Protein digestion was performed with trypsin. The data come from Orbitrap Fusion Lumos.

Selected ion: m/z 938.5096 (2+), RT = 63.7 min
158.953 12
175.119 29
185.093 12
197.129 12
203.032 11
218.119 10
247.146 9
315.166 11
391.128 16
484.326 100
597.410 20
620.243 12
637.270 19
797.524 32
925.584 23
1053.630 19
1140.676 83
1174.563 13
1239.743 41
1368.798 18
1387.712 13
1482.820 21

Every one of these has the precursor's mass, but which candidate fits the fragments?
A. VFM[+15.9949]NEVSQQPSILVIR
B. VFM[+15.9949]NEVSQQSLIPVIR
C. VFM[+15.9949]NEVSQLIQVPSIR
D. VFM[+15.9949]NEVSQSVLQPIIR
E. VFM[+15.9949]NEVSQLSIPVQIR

Answer B: VFM[+15.9949]NEVSQQSLIPVIR.

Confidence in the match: secure
Peak labels: y1+ +R at 175.12; y4+ +PVI at 484.33; y5+ +I at 597.41; y7+ +SL at 797.52; y8+ +Q at 925.58; y9+ +Q at 1053.63; y10+ +S at 1140.68; y11+ +V at 1239.74; y12+ +E at 1368.80; y13+ +N at 1482.82; b2+ +VF at 247.15; b5+ +M[+15.9949]NE at 637.27; b5-NH3+ at 620.24; internal PV at 197.13; internal VSQ at 315.17; internal M[+15.9949]NE at 391.13